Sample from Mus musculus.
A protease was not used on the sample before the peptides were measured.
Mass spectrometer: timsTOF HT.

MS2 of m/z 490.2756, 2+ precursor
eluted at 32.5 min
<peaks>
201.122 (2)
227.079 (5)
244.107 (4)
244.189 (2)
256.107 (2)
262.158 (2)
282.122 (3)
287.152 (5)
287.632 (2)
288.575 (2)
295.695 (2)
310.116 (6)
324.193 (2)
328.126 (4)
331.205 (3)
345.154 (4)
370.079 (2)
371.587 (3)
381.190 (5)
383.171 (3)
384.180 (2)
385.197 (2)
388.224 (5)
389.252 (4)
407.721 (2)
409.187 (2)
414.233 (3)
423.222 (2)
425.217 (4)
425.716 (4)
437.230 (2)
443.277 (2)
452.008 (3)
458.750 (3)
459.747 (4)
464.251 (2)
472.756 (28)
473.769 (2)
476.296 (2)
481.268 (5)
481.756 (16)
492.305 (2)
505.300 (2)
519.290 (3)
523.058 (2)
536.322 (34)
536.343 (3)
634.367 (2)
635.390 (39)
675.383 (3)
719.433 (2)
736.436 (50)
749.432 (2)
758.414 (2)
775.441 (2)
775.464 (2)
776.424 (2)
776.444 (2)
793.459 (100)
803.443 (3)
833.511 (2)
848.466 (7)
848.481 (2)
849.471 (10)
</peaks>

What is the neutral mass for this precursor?
978.537 Da, obtained as 2 × (m/z − 1.00728).

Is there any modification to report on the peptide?
None.

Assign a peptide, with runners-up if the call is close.
WGTVFRTL [99%]

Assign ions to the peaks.
m/z 201.12: internal-TV
m/z 244.11: b2
m/z 345.15: b3
m/z 388.22: y7-H2O++
m/z 389.25: y3
m/z 481.27: p-H2O++
m/z 481.76: p-NH3++
m/z 519.29: y4-NH3
m/z 536.32: y4
m/z 635.39: y5
m/z 736.44: y6
m/z 775.44: y7-H2O
m/z 776.42: y7-NH3
m/z 793.46: y7

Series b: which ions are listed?
b2 and b3.

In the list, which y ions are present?
y3, y4, y5, y6 and y7.

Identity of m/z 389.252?
The ion observed at m/z 389.252 is y3. It represents the last 3 residues (RTL), charge 1+.